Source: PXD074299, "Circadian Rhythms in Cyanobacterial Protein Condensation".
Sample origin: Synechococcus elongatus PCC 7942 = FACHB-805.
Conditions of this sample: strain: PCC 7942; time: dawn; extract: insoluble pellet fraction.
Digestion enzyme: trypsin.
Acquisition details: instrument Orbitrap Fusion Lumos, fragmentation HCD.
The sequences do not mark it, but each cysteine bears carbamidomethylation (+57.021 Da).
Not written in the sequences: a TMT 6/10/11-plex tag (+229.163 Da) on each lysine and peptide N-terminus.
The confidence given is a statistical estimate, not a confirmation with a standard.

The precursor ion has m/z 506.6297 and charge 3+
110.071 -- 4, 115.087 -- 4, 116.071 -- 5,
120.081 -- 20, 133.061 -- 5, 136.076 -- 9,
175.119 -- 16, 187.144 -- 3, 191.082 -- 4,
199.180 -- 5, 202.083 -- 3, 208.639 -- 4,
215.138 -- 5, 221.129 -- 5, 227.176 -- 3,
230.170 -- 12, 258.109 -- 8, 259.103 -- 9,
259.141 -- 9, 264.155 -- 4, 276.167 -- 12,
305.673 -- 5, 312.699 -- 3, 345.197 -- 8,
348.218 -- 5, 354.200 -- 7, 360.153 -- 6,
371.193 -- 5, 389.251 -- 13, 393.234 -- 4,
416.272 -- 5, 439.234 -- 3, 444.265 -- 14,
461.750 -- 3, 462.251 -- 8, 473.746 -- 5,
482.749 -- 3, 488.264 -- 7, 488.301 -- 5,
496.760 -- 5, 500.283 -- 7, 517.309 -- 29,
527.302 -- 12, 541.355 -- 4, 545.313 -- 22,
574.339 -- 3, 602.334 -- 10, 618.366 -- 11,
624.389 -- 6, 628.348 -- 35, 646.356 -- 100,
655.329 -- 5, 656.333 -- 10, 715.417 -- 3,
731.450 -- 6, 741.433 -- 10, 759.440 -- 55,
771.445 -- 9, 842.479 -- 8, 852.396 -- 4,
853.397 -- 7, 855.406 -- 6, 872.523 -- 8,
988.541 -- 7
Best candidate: DVTTLIEQITR
Probability correct: 0.99
Chemical formula: C63[13C]4H117N16[15N]O22 | Theoretical neutral mass: 1516.8664 Da | Matched intensity: 65% | Cleavages seen: 10 of 10 | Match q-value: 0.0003 | Precursor neutral mass: 1516.867 Da | Residues whose order the peaks leave open: none
Fragment matches: 175.119 is y1 | 276.167 is y2 | 389.251 is y3 | 517.309 is y4 | 345.197 is b1 | 444.265 is b2 | 545.313 is b3 | 646.356 is b4 | 759.440 is b5 | 872.523 is b6 | 259.141 is y2-NH3 | 500.283 is y4-NH3 | 527.302 is b3-H2O | 628.348 is b4-H2O | 741.433 is b5-H2O | 416.272 is a2 | 618.366 is a4 | 731.450 is a5 | 187.144 is internal TL-CO | 199.180 is internal LI-CO | 215.138 is internal TL | 227.176 is internal LI | 258.109 is internal EQ | 371.193 is internal IEQ | 230.170 is tag ion